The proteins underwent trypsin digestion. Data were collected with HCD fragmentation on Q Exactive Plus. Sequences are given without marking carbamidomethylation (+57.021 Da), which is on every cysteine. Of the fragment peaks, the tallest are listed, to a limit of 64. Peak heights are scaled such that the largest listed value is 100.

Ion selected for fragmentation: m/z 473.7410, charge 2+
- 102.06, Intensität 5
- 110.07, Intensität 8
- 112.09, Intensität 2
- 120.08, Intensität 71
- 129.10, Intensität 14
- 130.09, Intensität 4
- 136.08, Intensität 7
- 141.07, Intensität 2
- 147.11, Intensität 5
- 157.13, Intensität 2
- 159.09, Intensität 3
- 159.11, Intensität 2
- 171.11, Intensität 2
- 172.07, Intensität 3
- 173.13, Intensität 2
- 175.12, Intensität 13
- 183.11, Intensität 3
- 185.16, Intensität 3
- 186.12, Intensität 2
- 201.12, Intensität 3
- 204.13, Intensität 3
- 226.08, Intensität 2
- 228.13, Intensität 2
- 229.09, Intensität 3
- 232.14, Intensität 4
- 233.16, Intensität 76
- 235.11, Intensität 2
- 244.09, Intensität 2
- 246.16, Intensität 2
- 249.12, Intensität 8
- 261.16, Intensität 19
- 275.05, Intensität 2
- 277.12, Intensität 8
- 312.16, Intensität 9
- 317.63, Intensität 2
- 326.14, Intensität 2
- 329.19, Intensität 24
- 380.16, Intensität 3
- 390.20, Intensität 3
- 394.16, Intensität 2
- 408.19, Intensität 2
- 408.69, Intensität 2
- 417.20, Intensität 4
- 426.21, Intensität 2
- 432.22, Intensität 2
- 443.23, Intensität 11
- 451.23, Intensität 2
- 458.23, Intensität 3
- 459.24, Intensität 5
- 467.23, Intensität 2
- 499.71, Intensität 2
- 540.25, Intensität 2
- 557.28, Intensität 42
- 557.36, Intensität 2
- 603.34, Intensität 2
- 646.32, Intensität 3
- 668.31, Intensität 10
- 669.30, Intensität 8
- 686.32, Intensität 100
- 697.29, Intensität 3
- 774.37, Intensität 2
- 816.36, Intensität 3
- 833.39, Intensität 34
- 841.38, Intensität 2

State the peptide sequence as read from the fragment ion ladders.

Precursor record: m/z 473.7410 | charge 2+ | neutral mass 945.467 Da.

y series, C-terminal end first, starting from the mass of water plus a proton (19.018):
y1 175.12: +156.10 = R
y2 232.14: +57.02 = G
y3 329.19: +97.05 = P
y4 443.23: +114.04 = N
y5 557.28: +114.05 = N
y6 686.32: +129.04 = E
y7 833.39: +147.07 = F
The last y ion falls 113.08 short of MH+, which corresponds to L/I

b series | from N-terminus | start H+ (1.007):
b2 261.16: +260.15 = a gap that may be F + L/I (this step gives no order)
b3 390.20: +129.04 = E

LFENNPGR is the matched peptide, and its calculated mass is 945.467 Da. The steps do not tell L from I, so the letters chosen there are not shown by the ladders.

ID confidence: 0.99
Annotation:
m/z 175.12: y1
m/z 232.14: y2
m/z 329.19: y3
m/z 443.23: y4
m/z 557.28: y5
m/z 686.32: y6
m/z 833.39: y7
m/z 417.20: y7(2+)
m/z 261.16: b2
m/z 390.20: b3
m/z 312.16: y3-NH3
m/z 426.21: y4-NH3
m/z 540.25: y5-NH3
m/z 668.31: y6-H2O
m/z 669.30: y6-NH3
m/z 816.36: y7-NH3
m/z 408.19: y7-H2O(2+)
m/z 408.69: y7-NH3(2+)
m/z 233.16: a2
m/z 226.08: int EN-H2O
m/z 229.09: int NN
m/z 244.09: int EN
m/z 249.12: int FE-CO
m/z 277.12: int FE
m/z 326.14: int NNP
m/z 102.06: E immonium
m/z 112.09: R-NH3 immonium
m/z 120.08: F immonium